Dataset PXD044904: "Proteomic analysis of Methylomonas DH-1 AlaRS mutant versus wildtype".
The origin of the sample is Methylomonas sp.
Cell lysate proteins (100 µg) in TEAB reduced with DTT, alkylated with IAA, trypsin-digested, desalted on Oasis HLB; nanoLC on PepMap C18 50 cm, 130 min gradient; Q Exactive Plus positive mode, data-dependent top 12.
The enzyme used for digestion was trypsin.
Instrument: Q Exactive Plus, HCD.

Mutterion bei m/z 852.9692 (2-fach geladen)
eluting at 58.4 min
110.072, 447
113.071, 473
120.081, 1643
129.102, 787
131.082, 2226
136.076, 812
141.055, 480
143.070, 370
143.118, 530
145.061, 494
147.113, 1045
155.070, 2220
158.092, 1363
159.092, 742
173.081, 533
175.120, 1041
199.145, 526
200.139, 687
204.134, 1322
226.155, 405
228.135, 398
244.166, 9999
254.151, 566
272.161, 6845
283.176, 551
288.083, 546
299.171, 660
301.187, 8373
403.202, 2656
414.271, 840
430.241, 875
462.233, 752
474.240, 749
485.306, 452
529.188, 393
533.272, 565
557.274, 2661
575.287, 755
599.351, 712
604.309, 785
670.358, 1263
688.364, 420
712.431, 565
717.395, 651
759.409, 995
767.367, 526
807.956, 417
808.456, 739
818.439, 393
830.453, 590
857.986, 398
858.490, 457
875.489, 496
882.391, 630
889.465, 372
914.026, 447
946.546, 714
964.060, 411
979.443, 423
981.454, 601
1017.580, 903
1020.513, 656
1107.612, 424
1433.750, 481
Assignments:
a2: 244.166
y3: 301.187
b2: 272.161
b5-H2O: 557.274
b3: 403.202
a1: 131.082
y2: 204.134
b6-H2O: 670.358
y1: 147.113
b7: 759.409
y10: 1017.580
y4: 414.271
immonium Y: 136.076
y1-H2O: 129.102
b5: 575.287
int(AYLN): 462.233
b4: 474.240
y9: 946.546
y6: 599.351
int(LN-CO): 200.139
int(LNA): 299.171
y14(2+): 717.395
b8: 830.453
b2-H2O: 254.151
y7: 712.431
y3-H2O: 283.176
y8: 875.489
y5: 485.306
b6: 688.364
int(LN): 228.135
Leading candidate: (cam)-TLMATLAAYLNALPGK (favoured, 75%)